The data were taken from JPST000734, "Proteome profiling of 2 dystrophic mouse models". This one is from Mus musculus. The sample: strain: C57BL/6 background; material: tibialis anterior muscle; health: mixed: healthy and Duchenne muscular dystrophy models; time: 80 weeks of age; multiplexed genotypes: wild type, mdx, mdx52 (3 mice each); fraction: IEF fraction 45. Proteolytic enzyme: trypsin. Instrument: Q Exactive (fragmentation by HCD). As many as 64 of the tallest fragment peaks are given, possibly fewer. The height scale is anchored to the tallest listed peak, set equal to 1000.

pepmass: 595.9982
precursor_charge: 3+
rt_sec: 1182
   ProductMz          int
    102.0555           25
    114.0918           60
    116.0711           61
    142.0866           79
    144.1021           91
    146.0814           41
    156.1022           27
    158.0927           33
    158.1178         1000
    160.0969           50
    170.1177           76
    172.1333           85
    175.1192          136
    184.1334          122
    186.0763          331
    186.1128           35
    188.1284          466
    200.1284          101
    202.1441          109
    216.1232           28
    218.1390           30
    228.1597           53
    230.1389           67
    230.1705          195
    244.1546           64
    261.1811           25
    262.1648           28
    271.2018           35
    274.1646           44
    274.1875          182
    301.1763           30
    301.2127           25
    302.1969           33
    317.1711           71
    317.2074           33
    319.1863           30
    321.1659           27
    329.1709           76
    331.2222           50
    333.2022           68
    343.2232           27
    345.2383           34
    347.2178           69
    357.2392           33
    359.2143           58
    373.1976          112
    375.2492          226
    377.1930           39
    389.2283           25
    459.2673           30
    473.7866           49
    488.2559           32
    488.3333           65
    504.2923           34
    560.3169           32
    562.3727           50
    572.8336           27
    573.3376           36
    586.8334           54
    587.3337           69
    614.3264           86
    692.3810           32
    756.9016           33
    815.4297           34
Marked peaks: y1 175.1192 | y2 274.1875 | y5 614.3264 | b1 359.2143 | b2 488.2559 | b4^2 473.7866 | b6^2 586.8334 | b8^2 692.3810 | b9^2 756.9016 | y1-NH3 158.0927 | a1 331.2222 | imm. E 102.0555 | cleaved tag 230.1705 | b6^2+i 587.3337
Peptide candidates:
- [TMT6plex]-EETK[TMT6plex]PEPNEVR (90%)
Molecular formula: C71[13C]8H130N18[15N]2O26
Error: +3.0 ppm
Intensity explained: 19%
Protein: Smoothelin-like protein 1 (Smtnl1, Q99LM3)
Position in protein: 117-127